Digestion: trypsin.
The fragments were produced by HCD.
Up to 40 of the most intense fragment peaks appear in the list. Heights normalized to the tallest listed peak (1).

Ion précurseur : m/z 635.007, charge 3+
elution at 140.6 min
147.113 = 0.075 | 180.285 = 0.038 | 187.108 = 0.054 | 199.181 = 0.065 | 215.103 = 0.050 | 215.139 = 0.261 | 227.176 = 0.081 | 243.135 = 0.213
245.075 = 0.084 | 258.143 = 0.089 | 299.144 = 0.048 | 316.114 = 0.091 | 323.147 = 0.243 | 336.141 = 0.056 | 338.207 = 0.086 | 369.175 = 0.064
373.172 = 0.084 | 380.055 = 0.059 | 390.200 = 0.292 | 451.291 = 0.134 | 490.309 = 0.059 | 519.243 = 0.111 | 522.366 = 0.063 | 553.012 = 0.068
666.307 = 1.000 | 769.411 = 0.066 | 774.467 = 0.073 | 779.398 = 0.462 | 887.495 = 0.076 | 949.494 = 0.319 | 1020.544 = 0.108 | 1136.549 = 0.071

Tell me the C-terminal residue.
K (lysine).

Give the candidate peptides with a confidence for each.
ELILVDEAAGLIFENEK 99%

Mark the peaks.
y5 (666.307), y6 (779.398), y8 (949.494), y3 (390.200), a2 (215.139), b2 (243.135), b4-H2O (451.291), y4 (519.243), y9 (1020.544), int(DEA) (316.114), y2-H2O (258.143), b3-H2O (338.207), y3-NH3 (373.172), int(LI) (227.176), y16++ (887.495), y1 (147.113), int(LI-CO) (199.181), int(VD-CO) (187.108), int(VD) (215.103)

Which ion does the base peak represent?
The ion at m/z 666.307 is y5, corresponding to the last 5 residues (FENEK), charge 1+.

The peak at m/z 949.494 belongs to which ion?
m/z: 949.494 | Ion: y8 | Description: the last 8 residues (GLIFENEK), charge 1+

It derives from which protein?
Peptidase (B9G79_12430, A0A1Z3NA32, Bdellovibrio bacteriovorus), residues 21 to 37.

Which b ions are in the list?
b2.